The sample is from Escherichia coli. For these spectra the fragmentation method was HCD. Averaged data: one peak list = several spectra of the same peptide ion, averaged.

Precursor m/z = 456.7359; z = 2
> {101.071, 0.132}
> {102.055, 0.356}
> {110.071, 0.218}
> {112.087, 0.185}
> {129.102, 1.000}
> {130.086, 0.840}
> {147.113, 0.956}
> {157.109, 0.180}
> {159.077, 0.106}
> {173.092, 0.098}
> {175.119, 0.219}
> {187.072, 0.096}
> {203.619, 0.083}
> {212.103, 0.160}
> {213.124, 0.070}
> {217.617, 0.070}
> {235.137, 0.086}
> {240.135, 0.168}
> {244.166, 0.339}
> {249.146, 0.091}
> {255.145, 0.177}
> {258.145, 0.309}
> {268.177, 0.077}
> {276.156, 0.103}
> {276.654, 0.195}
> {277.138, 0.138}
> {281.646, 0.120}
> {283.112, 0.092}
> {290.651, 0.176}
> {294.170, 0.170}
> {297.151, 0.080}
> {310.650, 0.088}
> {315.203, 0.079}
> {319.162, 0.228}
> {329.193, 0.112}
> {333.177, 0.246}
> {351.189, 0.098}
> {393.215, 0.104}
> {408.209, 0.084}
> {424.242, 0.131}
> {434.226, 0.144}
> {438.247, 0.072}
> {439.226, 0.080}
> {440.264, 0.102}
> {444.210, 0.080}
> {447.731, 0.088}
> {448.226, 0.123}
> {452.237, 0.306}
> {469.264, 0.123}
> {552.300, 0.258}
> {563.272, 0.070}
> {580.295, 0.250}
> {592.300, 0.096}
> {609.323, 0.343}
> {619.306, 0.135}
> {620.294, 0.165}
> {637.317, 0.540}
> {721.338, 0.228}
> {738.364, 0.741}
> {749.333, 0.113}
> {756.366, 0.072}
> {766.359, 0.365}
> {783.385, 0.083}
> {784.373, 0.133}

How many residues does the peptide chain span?
Its length is 8 residues.

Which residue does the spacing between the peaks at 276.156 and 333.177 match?
Gap 57.021: glycine (G), residue mass 57.021.

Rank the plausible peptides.
- RHGTQGEK (99%)

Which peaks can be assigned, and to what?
{"101.071": "immonium Q", "102.055": "immonium E", "110.071": "immonium H", "112.087": "immonium R-17", "129.102": "y1-18", "130.086": "y1-17", "147.113": "y1", "159.077": "internal GT", "187.072": "internal GE", "217.617": "b4-18^2", "258.145": "y2-18", "276.156": "y2", "277.138": "b2-17", "281.646": "y5^2", "290.651": "b5^2", "294.170": "b2", "310.650": "b6-17^2", "319.162": "b6^2", "333.177": "y3", "351.189": "b3", "424.242": "a4", "434.226": "b4-18", "444.210": "y4-17", "447.731": "prec-18^2", "448.226": "prec-17^2", "452.237": "b4", "552.300": "a5", "563.272": "b5-17", "580.295": "b5", "609.323": "a6", "619.306": "y6", "620.294": "b6-17", "637.317": "b6", "738.364": "a7", "749.333": "b7-17", "756.366": "y7", "766.359": "b7"}

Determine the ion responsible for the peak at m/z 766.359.
At m/z 766.359: b7, corresponding to the first 7 residues (RHGTQGE), charge 1+.

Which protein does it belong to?
Sulfate adenylyltransferase subunit 1 (cysN, P23845), residues 68 to 75.

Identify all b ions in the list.
b2, b3, b4, b5, b6 and b7.